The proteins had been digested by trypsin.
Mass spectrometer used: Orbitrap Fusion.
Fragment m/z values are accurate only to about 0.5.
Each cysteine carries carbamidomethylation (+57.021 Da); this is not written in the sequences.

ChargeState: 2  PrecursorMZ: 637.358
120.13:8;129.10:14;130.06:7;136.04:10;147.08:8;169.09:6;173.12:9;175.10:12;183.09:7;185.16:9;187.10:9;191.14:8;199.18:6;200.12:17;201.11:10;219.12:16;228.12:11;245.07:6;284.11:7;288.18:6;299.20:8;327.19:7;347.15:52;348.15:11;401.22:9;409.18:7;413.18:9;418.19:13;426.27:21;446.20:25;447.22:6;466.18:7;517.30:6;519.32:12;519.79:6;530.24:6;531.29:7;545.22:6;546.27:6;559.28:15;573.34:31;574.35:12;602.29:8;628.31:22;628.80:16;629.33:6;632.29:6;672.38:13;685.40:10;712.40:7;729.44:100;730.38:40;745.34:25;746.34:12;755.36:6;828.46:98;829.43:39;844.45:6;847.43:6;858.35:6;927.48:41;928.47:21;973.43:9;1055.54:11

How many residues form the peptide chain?
Length: 12 residues.

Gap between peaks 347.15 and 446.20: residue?
A difference of 99.05 is observed; it matches valine (V), residue mass 99.07.

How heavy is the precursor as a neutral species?
By the relation M = (m/z − 1.00728) × 2, M is 1272.701 Da.

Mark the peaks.
175.10 -> y1 +R | 426.27 -> y4 +PGP | 573.34 -> y5 +F | 672.38 -> y6 +V | 729.44 -> y7 +G | 828.46 -> y8 +V | 927.48 -> y9 +V | 1055.54 -> y10 +Q | 219.12 -> b2 +FA | 347.15 -> b3 +Q | 446.20 -> b4 +V | 545.22 -> b5 +V | 602.29 -> b6 +G | 409.18 -> y4-NH3 | 712.40 -> y7-NH3 | 191.14 -> a2 | 418.19 -> a4 | 517.30 -> a5 | 628.31 -> prec-H2O++ | 447.22 -> b4 isotope | 574.35 -> y5 isotope | 730.38 -> y7 isotope | 829.43 -> y8 isotope

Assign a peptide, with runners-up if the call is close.
FAQVVGVFPGPR, secure